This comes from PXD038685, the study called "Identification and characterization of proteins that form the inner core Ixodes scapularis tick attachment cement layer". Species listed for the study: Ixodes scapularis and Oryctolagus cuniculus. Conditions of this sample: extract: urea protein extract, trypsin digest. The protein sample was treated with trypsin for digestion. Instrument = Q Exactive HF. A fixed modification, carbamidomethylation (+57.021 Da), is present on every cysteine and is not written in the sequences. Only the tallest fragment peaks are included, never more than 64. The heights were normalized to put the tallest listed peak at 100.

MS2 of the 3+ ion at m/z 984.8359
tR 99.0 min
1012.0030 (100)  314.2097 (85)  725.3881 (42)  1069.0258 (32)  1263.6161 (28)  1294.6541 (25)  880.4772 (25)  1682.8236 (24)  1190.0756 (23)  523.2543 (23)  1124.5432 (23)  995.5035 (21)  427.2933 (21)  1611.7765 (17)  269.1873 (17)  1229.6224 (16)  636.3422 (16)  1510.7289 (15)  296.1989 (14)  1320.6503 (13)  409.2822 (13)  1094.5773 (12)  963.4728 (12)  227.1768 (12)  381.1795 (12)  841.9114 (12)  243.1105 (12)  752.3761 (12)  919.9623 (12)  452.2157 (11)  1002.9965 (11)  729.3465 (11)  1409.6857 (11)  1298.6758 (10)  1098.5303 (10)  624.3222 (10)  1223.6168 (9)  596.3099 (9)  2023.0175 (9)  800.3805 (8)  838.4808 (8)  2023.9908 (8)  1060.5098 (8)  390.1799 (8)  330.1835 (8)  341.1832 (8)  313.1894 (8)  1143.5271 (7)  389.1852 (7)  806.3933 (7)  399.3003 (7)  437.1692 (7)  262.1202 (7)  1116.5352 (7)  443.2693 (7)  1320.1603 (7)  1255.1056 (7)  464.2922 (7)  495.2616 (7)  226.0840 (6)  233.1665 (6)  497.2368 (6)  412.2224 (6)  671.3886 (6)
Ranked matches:
1) SLLLFNQNPSGVATTDAEVDKQCGFLK (0.99)
Mass error: +5.4 ppm
Matched intensity: 70%
Cleavages seen: 19 of 26
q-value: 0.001
Protein's organism: Ixodes scapularis
Specificity: one end was not made by the enzyme
Stretches of unproven order: S1-L3, N6-Q7, G11-V12, G24-K27
Assigned peaks: 1012.0030 -> y19++ | 314.2097 -> b3 | 1069.0258 -> y20++ | 1263.6161 -> y23++ | 1294.6541 -> y11 | 880.4772 -> y7 | 1682.8236 -> y15 | 1190.0756 -> y22++ | 1124.5432 -> y21-NH3++ | 995.5035 -> y8 | 427.2933 -> b4 | 1611.7765 -> y14 | 1510.7289 -> y13 | 296.1989 -> b3-H2O | 409.2822 -> b4-H2O | 1094.5773 -> y9 | 963.4728 -> y18++ | 227.1768 -> LL internal | 841.9114 -> y15++ | 243.1105 -> NQ internal | 752.3761 -> y6 | 919.9623 -> y17++ | 1002.9965 -> y19-H2O++ | 1409.6857 -> y12 | 624.3222 -> y5 | 1223.6168 -> y10 | 2023.0175 -> y19 | 1060.5098 -> y20-NH3++ | 390.1799 -> FNQ internal | 341.1832 -> PSGV internal | 806.3933 -> y14++ | 399.3003 -> a4 | 262.1202 -> FN internal | 1320.1603 -> y24++ | 1255.1056 -> y23-NH3++ | 464.2922 -> y4 | 412.2224 -> PSGVA internal | 671.3886 -> b6-NH3